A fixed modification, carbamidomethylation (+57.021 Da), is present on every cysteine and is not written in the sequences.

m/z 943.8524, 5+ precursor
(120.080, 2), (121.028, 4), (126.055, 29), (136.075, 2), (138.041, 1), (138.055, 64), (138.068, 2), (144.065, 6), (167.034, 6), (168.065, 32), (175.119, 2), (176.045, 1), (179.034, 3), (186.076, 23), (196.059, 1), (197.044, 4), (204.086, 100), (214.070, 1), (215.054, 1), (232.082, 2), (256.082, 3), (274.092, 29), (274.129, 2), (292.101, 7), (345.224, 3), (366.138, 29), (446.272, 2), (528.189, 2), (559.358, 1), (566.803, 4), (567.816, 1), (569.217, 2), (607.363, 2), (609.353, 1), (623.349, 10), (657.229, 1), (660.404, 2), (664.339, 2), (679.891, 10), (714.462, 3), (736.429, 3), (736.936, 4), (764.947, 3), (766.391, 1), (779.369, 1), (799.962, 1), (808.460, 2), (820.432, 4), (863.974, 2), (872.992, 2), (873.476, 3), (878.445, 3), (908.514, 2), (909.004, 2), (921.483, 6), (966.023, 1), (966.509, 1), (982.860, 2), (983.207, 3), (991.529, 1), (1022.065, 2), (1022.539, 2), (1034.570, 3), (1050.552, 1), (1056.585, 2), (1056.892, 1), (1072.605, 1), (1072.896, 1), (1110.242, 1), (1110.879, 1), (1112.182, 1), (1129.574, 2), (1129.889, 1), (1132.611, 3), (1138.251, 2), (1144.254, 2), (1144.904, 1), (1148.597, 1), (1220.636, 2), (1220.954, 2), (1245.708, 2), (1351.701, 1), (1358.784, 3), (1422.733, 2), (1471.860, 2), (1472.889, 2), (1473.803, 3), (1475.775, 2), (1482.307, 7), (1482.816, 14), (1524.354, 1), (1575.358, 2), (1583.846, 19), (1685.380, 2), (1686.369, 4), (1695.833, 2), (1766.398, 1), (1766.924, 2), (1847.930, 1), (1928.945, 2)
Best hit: LSLHRPALEDLLLGSEAN(HexNAc4Hex4NeuAc1)LTCTLTGLR, probability 90%
PTMs: an N-glycan of composition HexNAc4Hex4NeuAc1 on N18
Molecular formula: C195H328N42O89S
Mass error: +2.2 ppm
Cleavages seen: 17 of 26
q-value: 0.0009
Measured neutral mass: 4714.226 Da
Residues whose order the peaks leave open: L1-R5, P6-D10, G25-L26
Assigned peaks: 138.055: HexNAc fragment, 144.065: HexNAc fragment, 168.065: HexNAc-2H2O, 175.119: y1, 186.076: HexNAc-H2O, 204.086: HexNAc, 274.092: NeuAc-H2O, 292.101: NeuAc, 345.224: y3, 366.138: HexHexNAc, 446.272: y4, 528.189: Hex2HexNAc, 559.358: y5, 566.803: b10^2, 607.363: b5, 623.349: b11^2, 657.229: HexHexNAcNeuAc, 660.404: y6, 679.891: b12^2, 736.429: b13^2, 736.936: b13^2 iso1, 764.947: b14^2, 808.460: b15^2, 820.432: y7, 863.974: b16-H2O^2, 872.992: b16^2, 908.514: b17^2, 921.483: y8, 1022.065: b19^2, 1034.570: y9, 1072.605: b20^2, 1132.611: b10, 1148.597: y10, 1245.708: b11, 1358.784: b12, 1471.860: b13, 1482.307: Y0^2, 1482.816: Y0^2 iso1, 1583.846: Y1^2, 1685.380: Y2^2, 1766.398: Y3^2

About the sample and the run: Taxon: Homo sapiens. Cleaved with trypsin. Which instrument and fragmentation? LTQ Orbitrap Elite and HCD.